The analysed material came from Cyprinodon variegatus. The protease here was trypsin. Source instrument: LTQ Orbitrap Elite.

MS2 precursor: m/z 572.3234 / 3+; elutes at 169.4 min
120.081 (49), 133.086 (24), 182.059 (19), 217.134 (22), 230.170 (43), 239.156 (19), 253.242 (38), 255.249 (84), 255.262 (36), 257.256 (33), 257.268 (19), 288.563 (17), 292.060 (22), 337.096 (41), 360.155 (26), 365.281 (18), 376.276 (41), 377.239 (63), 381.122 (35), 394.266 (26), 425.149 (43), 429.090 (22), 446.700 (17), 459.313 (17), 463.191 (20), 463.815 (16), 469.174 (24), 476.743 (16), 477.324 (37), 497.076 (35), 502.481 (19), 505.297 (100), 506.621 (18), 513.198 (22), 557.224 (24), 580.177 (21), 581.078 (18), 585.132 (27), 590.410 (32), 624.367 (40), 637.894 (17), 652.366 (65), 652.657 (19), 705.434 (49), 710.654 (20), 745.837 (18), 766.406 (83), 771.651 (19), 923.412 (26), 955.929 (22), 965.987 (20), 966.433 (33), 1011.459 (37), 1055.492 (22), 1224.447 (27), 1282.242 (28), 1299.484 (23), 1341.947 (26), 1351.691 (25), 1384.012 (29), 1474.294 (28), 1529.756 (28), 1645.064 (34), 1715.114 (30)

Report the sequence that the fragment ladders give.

A neutral mass of 1713.948 Da follows from the precursor at m/z 572.3234 with charge 3+.

Beginning at water plus a proton (19.018), read the y ions from the C-terminus:
y1 376.276: +357.258 = K(+229.16)
y2 477.324: +101.048 = T
y3 590.410: +113.086 = L/I
y4 705.434: +115.024 = D
Whole peptide (MH+) minus the last y ion: 1009.52 = a gap, left open

With a proton (1.007) as the starting point, the b ladder from the N-terminus reads:
b1 377.239: +376.232 = F with the terminal +229.16
b2 505.297: +128.058 = Q
b3 652.366: +147.069 = F
b4 766.406: +114.040 = N

From b 766.406, y 705.434 and the neutral mass: 244.12 = a gap, perhaps F + P, or L/I + M

From these steps alone: (tmt)-FQFN(244.12 Da)DLTK(tmt). Read L as L or I.

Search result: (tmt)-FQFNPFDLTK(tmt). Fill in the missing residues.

The gap of 244.12 is PF, calculated 244.121.
The peptide's calculated mass is 1713.950 Da.

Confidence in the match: very high, 99%
Matched peaks: 120.081: imm(F); 230.170: tag ion; 360.155: PFD internal; 376.276: y(1); 377.239: b(1); 459.313: y(2)-H2O; 477.324: y(2); 505.297: b(2); 590.410: y(3); 624.367: a(3); 652.366: b(3); 705.434: y(4); 766.406: b(4)